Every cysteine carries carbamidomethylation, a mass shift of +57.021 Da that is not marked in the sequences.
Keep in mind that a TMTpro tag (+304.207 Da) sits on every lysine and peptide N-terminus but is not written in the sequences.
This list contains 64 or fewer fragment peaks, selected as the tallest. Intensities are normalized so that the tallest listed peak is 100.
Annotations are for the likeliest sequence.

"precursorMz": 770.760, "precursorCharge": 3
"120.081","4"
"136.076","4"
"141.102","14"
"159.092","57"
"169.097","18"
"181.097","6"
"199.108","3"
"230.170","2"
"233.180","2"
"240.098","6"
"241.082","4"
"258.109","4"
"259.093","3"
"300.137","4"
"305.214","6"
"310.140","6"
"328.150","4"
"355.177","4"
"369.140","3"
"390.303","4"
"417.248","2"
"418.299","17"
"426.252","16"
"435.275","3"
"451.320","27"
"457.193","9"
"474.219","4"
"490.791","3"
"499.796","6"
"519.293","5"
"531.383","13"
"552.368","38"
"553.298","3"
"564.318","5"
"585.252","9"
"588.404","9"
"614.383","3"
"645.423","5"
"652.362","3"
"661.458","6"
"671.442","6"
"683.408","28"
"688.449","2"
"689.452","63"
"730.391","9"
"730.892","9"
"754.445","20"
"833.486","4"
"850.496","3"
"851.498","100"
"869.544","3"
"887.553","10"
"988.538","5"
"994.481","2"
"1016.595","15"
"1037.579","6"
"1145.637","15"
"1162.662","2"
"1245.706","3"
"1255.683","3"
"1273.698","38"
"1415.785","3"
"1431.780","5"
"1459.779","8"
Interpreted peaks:
ion	m/z
y1	451.320
y2	552.368
y3	683.408
y4	754.445
y5	851.498
y5++	426.252
y6	1037.579
y6++	519.293
b1	418.299
b2	531.383
b3	588.404
b4	689.452
b6	887.553
b7	1016.595
b8	1145.637
b9	1273.698
b10	1459.779
y5-H2O	833.486
y5-H2O++	417.248
b4-H2O	671.442
b6-H2O	869.544
b9-H2O	1255.683
a1	390.303
a4	661.458
a9	1245.706
a10	1431.780
internal PA-CO	141.102
internal PA	169.097
internal TP-H2O	181.097
internal TP	199.108
internal EQ-H2O	240.098
internal EE-H2O	241.082
internal EQ	258.109
internal EE	259.093
internal PAM	300.137
internal PTE-H2O	310.140
internal PTE	328.150
internal WPA	355.177
internal PTEE	457.193
internal PTEEQ	585.252
imm(W)	159.092
intact tag	305.214
Ranking:
1. LLGTPTEEQWPAMTK [0.99]
Modifications: only the fixed ones
Elemental formula: C92[13C]14H170N20[15N]4O30S
Backbone bonds with an ion: 13 of 14
Protein: Cyclin-dependent kinase 5 (Cdk5, P49615)
Location: 218-232
Species: Mus musculus
Measured neutral mass: 2309.258 Da
Order taken from the database: P5-T6

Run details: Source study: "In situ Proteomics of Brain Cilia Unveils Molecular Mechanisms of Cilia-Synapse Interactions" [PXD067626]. Biological source: Mus musculus. Proteolysis: trypsin. Fragmentation technique: HCD.